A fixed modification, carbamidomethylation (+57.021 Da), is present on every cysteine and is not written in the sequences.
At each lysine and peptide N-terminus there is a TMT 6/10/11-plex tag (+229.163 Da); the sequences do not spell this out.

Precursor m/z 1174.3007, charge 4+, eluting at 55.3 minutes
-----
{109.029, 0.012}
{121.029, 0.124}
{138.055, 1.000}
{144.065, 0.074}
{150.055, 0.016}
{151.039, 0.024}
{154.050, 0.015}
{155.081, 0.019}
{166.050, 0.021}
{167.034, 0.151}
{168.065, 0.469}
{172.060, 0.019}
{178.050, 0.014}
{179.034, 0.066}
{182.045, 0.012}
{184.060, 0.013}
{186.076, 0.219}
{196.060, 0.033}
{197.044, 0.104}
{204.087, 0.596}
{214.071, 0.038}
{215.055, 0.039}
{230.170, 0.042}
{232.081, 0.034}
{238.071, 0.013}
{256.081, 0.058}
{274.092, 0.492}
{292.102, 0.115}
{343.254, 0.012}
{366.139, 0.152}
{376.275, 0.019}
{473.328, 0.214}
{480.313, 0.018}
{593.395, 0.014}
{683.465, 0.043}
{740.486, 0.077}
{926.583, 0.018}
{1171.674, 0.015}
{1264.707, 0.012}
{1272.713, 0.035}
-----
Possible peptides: not identified

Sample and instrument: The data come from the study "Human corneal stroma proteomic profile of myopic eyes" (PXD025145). Source species: Homo sapiens. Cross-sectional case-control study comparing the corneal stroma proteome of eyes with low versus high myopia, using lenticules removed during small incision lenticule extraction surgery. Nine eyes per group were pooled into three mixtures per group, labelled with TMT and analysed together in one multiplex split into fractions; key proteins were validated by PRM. Conditions of this sample: run type: fraction series; material: corneal stroma tissue (surgical lenticule); clinical group: myopia; tmt channels: low myopia (3 pools) and high myopia (3 pools); fraction: fraction 8. Enzyme: trypsin. Instrument and fragmentation method: Q Exactive, HCD.